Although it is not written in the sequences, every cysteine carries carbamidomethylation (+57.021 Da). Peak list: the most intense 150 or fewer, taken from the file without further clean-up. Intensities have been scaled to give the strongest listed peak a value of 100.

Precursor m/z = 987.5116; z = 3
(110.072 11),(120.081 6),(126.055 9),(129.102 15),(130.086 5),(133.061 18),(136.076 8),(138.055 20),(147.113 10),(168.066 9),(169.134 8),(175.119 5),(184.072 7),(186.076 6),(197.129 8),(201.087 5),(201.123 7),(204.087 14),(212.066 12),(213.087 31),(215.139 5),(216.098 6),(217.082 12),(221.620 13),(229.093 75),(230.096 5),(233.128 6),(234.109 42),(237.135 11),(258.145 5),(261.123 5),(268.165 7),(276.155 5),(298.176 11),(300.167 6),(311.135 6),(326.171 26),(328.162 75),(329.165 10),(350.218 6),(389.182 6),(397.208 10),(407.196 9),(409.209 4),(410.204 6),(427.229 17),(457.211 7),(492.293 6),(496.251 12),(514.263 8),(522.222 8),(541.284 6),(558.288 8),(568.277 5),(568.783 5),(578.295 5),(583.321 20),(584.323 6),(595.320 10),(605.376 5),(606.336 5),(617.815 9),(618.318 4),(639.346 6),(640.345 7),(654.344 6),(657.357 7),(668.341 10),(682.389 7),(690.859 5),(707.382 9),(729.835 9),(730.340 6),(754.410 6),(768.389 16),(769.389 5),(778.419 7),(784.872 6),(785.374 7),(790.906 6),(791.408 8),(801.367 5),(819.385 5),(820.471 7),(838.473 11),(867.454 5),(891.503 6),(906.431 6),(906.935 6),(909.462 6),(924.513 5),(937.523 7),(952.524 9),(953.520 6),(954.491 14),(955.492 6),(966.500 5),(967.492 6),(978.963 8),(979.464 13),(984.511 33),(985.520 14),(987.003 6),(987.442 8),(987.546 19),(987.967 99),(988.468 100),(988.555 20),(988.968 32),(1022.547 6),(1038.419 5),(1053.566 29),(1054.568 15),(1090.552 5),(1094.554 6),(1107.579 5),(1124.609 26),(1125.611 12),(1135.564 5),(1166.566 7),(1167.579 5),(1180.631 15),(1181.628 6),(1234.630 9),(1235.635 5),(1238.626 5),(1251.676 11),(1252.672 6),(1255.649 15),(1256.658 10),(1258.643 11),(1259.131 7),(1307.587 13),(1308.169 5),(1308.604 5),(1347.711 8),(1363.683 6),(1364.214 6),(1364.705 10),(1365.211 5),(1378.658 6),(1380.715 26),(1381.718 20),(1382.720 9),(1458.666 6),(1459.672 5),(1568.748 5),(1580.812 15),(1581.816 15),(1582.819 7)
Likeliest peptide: NNVVSVNKEPVAEPDIMATNGVVHVITN
Chance of being right: 0.99
Could also be: nothing close
Modifications: none; Elemental formula: C127H210N36O43S; Theoretical neutral mass: 2959.5073 Da; From protein: Transforming growth factor-beta-induced protein ig-h3 (TGFBI, Q15582); Order not shown by the fragments: V6-E9, P14-I16, G21-V22, H24-I26
Ion assignments:
immonium H	110.072
y1+	133.061
internal-PV-CO	169.134
internal-PV	197.129
internal-AE	201.087
b2-NH3+	212.066
internal-PD	213.087
internal-IT	215.139
y2-H2O+	216.098
y2-NH3+	217.082
b2+	229.093
b2+ iso1	230.096
y2+	234.109
internal-VH	237.135
internal-KE	258.145
internal-PVA	268.165
a3+	300.167
b3-NH3+	311.135
internal-EPV	326.171
b3+	328.162
b3+ iso1	329.165
internal-HVI	350.218
internal-EPVA	397.208
b4-NH3+	410.204
b4+	427.229
internal-PDIM	457.211
b5-H2O+	496.251
b5+	514.263
b10++	541.284
y5+	583.321
y5+ iso1	584.323
b6-H2O+	595.320
y6+	682.389
b13++	690.859
y15++	790.906
y15++ iso1	791.408
y8-H2O+	820.471
y8+	838.473
y9+	952.524
y9+ iso1	953.520
b9-H2O+	966.500
b9-NH3+	967.492
b9+	984.511
b9+ iso1	985.520
y10+	1053.566
y10+ iso1	1054.568
y11-NH3+	1107.579
y11+	1124.609
y11+ iso1	1125.611
b11+	1180.631
b11+ iso1	1181.628
y12-NH3+	1238.626
b12+	1251.676
b12+ iso1	1252.672
y12+	1255.649
y12+ iso1	1256.658
y24-H2O++	1258.643
y25-H2O++	1308.169
b13-NH3+	1363.683
b26++	1364.214
b26++ iso1	1364.705
b26++ iso2	1365.211
b13+	1380.715
b13+ iso1	1381.718
b13+ iso2	1382.720
y15+	1580.812
y15+ iso1	1581.816
y15+ iso2	1582.819

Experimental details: Material from Homo sapiens was analysed. Sample details: material: kidney tissue; method: LC-MS/MS, Q Exactive HF. The data were collected using HCD fragmentation.